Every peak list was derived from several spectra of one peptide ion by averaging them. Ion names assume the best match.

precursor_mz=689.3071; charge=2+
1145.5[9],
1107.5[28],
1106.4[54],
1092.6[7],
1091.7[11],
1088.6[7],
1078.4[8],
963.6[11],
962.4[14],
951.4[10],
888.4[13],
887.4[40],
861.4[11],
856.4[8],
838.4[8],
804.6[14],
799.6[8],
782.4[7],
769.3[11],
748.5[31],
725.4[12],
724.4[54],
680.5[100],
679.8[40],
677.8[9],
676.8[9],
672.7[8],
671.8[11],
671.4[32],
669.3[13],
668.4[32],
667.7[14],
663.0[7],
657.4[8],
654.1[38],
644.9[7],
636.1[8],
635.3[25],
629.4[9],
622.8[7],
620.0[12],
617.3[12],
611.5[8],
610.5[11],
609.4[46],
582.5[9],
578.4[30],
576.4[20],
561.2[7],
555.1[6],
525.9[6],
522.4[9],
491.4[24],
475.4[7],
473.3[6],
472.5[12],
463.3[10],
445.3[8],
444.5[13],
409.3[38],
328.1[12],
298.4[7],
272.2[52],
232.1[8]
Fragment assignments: y2 +PR (272.2) | y3 +H (409.3) | y4 +L (522.4) | y5 +S (609.4) | y6 +D (724.4) | y7 +Y (887.4) | y7^2 (444.5) | y8^2 +Y (525.9) | y9^2 +T (576.4) | b3 +Q(-17.03)DT (328.1) | b4 +Y (491.4) | b5 +Y (654.1) | b6 +D (769.3) | b7 +S (856.4) | b9 +LH (1106.4) | b7-H2O (838.4) | b8-H2O (951.4) | b9-H2O (1088.6) | a4 (463.3) | prec-H2O^2 (680.5) | y5 isotope (610.5) | y6 isotope (725.4) | y7 isotope (888.4) | b9 isotope (1107.5)
Rank 1: Q(-17.03)DTYYDSLHPR - high
Molecular formula: C61H84N16O21
Explained intensity: 55%
Cleavages seen: 8 of 10
Source protein: Putative endoplasmic reticulum metallopeptidase 1 (erm1, O94702)
Location: 598-608
Taxon: Schizosaccharomyces pombe
Residues whose order the peaks leave open: Q1-D2, P10-R11

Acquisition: Taxon: Schizosaccharomyces pombe. These are CID spectra. Fragment tolerance: 0.5 m/z.